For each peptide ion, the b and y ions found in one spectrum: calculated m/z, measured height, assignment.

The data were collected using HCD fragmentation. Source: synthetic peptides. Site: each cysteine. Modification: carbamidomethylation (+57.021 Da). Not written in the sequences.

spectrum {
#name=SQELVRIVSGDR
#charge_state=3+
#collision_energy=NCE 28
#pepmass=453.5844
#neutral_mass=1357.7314
mz 175.1190 intensity 6 y1; mz 216.0979 intensity 18 b2; mz 345.1405 intensity 3 b3; mz 347.1674 intensity 1 y3; mz 357.2007 intensity 2 b6++; mz 401.7301 intensity 5 y7++; mz 434.1994 intensity 10 y4; mz 451.2643 intensity 12 y8++; mz 507.8064 intensity 25 y9++; mz 533.2678 intensity 3 y5
mz 572.3276 intensity 100 y10++; mz 636.3569 intensity 4 y11++; mz 646.3519 intensity 2 y6
}

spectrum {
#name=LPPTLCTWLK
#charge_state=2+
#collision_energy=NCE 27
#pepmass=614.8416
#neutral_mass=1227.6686
mz 147.1128 intensity 4 y1; mz 211.1441 intensity 20 b2; mz 260.1969 intensity 2 y2; mz 509.7731 intensity 15 y8++; mz 558.2995 intensity 100 y9++; mz 707.3545 intensity 3 y5; mz 820.4386 intensity 3 y6; mz 921.4863 intensity 4 y7; mz 969.4863 intensity 2 b8; mz 1018.5390 intensity 73 y8
mz 1115.5918 intensity 2 y9
}

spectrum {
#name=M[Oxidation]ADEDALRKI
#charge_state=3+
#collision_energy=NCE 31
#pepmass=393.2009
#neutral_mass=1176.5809
mz 132.1019 intensity 26 y1; mz 219.0798 intensity 12 b2; mz 260.1969 intensity 26 y2; mz 265.1947 intensity 18 y4++; mz 300.7132 intensity 73 y5++; mz 334.1067 intensity 7 b3; mz 358.2267 intensity 27 y6++; mz 416.2980 intensity 84 y3; mz 422.7480 intensity 16 y7++; mz 480.2614 intensity 25 y8++
mz 515.7800 intensity 10 y9++; mz 529.3820 intensity 100 y4; mz 600.4191 intensity 84 y5; mz 715.4461 intensity 83 y6; mz 844.4887 intensity 29 y7; mz 959.5156 intensity 8 y8
}

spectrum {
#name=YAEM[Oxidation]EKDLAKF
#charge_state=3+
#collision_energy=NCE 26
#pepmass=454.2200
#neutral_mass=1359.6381
mz 166.0863 intensity 11 y1; mz 235.1077 intensity 14 b2; mz 294.1812 intensity 6 y2; mz 361.2158 intensity 1 y6++; mz 364.1503 intensity 1 b3; mz 365.2183 intensity 4 y3; mz 442.1787 intensity 2 b7++; mz 478.3024 intensity 4 y4; mz 499.2548 intensity 8 y8++; mz 534.2393 intensity 1 b9++
mz 563.7761 intensity 51 y9++; mz 593.3293 intensity 5 y5; mz 599.2946 intensity 100 y10++; mz 850.4669 intensity 2 y7; mz 883.3502 intensity 1 b7; mz 996.4343 intensity 2 b8; mz 997.5023 intensity 1 y8; mz 1067.4714 intensity 2 b9
}

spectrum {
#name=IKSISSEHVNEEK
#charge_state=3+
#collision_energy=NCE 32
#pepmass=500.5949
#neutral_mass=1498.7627
mz 147.1128 intensity 20 y1; mz 242.1863 intensity 18 b2; mz 276.1554 intensity 22 y2; mz 329.2183 intensity 7 b3; mz 378.1878 intensity 9 y6++; mz 405.1980 intensity 3 y3; mz 441.7376 intensity 3 b8++; mz 442.7090 intensity 2 y7++; mz 486.2251 intensity 12 y8++; mz 519.2409 intensity 21 y4
mz 529.7411 intensity 46 y9++; mz 548.2933 intensity 2 b10++; mz 586.2831 intensity 18 y10++; mz 612.8146 intensity 2 b11++; mz 618.3093 intensity 17 y5; mz 629.7991 intensity 100 y11++; mz 677.3359 intensity 2 b12++; mz 693.8466 intensity 47 y12++; mz 745.4091 intensity 1 b7; mz 755.3682 intensity 18 y6
mz 882.4680 intensity 1 b8; mz 884.4108 intensity 7 y7; mz 971.4429 intensity 11 y8; mz 1058.4749 intensity 44 y9; mz 1171.5590 intensity 2 y10; mz 1258.5909 intensity 2 y11
}